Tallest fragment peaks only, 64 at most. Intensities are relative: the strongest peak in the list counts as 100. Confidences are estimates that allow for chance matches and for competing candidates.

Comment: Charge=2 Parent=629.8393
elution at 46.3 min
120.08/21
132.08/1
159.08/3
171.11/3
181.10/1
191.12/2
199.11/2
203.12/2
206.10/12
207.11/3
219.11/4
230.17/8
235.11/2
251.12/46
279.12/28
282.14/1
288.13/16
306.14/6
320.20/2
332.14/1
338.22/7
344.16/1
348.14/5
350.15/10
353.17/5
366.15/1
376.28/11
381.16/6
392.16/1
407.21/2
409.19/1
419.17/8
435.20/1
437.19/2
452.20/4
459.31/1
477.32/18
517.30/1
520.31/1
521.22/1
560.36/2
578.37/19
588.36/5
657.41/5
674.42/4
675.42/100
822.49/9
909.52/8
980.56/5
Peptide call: MFASFPTTK[+229.1629]
Confidence: 99%
PTMs: a TMT 6/10/11-plex tag on K9
Monoisotopic mass: 1257.6630 Da
Precursor mass error: +0.8 ppm
Neutral mass: 1257.664 Da
Matched peaks: y1 (376.28), y2 (477.32), y3 (578.37), y4 (675.42), y4²⁺ (338.22), y5 (822.49), y6 (909.52), y7 (980.56), b2 (279.12), b3 (350.15), b4 (437.19), y2-H2O (459.31), y3-H2O (560.36), y4-H2O (657.41), b3-H2O (332.14), b4-H2O (419.17), a2 (251.12), a4 (409.19), int. AS (159.08), int. PT-CO (171.11), int. PT-H2O (181.10), int. FA-CO (191.12), int. PT (199.11), int. SF-CO (207.11), int. FA (219.11), int. SF (235.11), int. FAS-H2O (288.13), int. FAS (306.14), Imm-F (120.08), whole tag (230.17)

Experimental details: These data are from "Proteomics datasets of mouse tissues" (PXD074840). Biological source: Mus musculus. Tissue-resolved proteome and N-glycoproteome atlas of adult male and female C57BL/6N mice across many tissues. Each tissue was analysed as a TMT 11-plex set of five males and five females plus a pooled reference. Conditions of this sample: strain: C57BL/6N; sex: male and female mixed in TMT set. Cleaved with trypsin. Data were collected with HCD fragmentation on Orbitrap Exploris 240.